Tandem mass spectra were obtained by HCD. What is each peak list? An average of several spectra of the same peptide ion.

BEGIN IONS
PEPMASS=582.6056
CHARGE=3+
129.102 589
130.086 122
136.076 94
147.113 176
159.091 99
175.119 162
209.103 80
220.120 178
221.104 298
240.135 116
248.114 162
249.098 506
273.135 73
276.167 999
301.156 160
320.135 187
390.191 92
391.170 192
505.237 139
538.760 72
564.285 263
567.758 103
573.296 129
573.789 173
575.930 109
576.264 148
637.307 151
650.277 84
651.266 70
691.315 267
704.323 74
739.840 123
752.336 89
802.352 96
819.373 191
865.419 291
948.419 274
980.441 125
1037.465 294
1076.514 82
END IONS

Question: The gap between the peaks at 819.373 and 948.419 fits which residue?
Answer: Taking the difference yields 129.046, in agreement with glutamate (E), residue mass 129.043.

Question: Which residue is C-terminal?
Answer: It is arginine (R).

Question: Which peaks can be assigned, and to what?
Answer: 159.09: imm W, 175.12: y1, 276.17: y2, 505.24: y4, 538.76: y8^2+, 691.32: y5, 704.32: y11^2+, 739.84: y12^2+, 802.35: y6-NH3, 819.37: y6, 948.42: y7, 1076.51: y8

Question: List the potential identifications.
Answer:
  Q(-17.03)RAAMEKEQWNDTR 0.99

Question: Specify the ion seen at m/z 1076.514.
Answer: m/z: 1076.514 | Ion: y8 | Description: the last 8 residues (KEQWNDTR), charge 1+

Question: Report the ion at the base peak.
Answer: Identity of m/z 276.167: y2 - the last 2 residues (TR), charge 1+.

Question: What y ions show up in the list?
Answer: y1, y2, y4, y5, y6, y7, y8, y11 and y12.